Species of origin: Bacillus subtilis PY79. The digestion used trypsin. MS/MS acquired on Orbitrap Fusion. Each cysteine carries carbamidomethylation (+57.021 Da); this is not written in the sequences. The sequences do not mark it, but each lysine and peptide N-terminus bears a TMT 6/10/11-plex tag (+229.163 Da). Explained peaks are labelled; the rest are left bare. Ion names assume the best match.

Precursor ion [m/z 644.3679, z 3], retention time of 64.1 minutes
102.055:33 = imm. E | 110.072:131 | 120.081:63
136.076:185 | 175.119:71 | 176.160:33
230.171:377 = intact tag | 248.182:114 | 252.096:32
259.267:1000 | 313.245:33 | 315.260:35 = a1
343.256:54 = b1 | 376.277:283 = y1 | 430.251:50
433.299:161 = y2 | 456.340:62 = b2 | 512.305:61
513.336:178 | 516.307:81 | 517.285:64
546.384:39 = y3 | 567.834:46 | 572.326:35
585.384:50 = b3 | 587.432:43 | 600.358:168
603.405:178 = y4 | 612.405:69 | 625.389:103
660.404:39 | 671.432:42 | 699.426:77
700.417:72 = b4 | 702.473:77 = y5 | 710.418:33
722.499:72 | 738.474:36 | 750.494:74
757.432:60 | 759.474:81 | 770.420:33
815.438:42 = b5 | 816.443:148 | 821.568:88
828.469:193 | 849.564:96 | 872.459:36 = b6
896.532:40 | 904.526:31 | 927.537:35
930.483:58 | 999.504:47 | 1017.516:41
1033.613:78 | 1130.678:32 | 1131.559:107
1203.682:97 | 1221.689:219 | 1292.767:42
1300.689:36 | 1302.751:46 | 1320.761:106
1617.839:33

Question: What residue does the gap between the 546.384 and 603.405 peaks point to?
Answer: The separation is 57.021, consistent with glycine (G) at residue mass 57.021.

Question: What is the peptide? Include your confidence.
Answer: IIEDDGGSNVVGLGK
Confidence: 0.99

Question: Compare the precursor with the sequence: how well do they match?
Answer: The calculated m/z is 644.3665, so the error is +2.2 ppm.

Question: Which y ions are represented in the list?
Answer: y1, y2, y3, y4 and y5.

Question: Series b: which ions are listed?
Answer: b1, b2, b3, b4, b5 and b6.